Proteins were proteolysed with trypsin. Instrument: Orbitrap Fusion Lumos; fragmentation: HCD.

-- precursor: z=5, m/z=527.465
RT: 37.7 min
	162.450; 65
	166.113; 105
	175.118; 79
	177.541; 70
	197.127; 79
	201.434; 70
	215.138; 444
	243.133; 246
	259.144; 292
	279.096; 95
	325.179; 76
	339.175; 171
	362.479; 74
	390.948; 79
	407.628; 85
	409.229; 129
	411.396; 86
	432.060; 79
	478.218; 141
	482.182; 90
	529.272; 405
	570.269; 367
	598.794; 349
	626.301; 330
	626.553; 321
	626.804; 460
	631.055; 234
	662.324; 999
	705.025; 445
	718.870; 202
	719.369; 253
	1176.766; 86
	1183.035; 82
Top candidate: IEYDPNRTAHIALLC(cam)YADGERR, 90%
Mods: carbamidomethylation on C15 | Elemental formula: C113H177N35O36S | Monoisotopic mass: 2632.2816 Da | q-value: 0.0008 | Observed mass: 2632.289 Da | Residues the ladder does not order: I1-E2, Y3-D4, P5-H10, L14-D18, G19-E20
Fragment assignments: 662.32 -> y11++, 626.80 -> y10++, 705.03 -> y18+++, 215.14 -> a2+, 570.27 -> y9++, 259.14 -> y4++, 719.37 -> y12++ isotope, 243.13 -> b2+, 718.87 -> y12++, 166.11 -> y2++, 279.10 -> internal YD, 175.12 -> y1+